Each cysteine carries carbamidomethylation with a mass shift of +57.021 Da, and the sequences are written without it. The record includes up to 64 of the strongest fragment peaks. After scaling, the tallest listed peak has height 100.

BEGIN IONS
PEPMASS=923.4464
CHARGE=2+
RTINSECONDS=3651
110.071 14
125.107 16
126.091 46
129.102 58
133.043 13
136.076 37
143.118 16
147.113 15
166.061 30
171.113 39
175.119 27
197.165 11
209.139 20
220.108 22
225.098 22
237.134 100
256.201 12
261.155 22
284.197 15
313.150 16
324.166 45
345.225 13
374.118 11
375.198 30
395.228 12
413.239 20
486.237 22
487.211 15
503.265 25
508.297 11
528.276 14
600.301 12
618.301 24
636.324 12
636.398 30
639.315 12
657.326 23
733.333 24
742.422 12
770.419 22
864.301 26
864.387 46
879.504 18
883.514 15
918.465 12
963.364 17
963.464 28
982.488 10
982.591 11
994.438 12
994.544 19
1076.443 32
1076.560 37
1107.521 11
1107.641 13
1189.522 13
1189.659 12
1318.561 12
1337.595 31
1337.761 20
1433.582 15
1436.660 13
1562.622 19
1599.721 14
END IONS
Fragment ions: 129.102 y1-H2O, 143.118 a1, 147.113 y1, 171.113 b1, 256.201 a2, 261.155 y2, 284.197 b2, 375.198 y3, 395.228 b3-H2O, 413.239 b3
Possible sequences:
* (ac)-KLEDEILVMDDQNNK - confident
Formula: C77H128N20O30S | Calculated mass: 1844.8826 Da | Error: -2.4 ppm | Intensity explained: 17% | Precursor neutral mass: 1844.878 Da

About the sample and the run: Organism: Homo sapiens. The sample: clinical group: histologically normal; time: adult; material: colon; extract: SDS-PAGE gel protein fractionation; method: gel fractionation, LTQ Orbitrap Elite; fraction: 05. Digest: trypsin. Ions fragmented via HCD.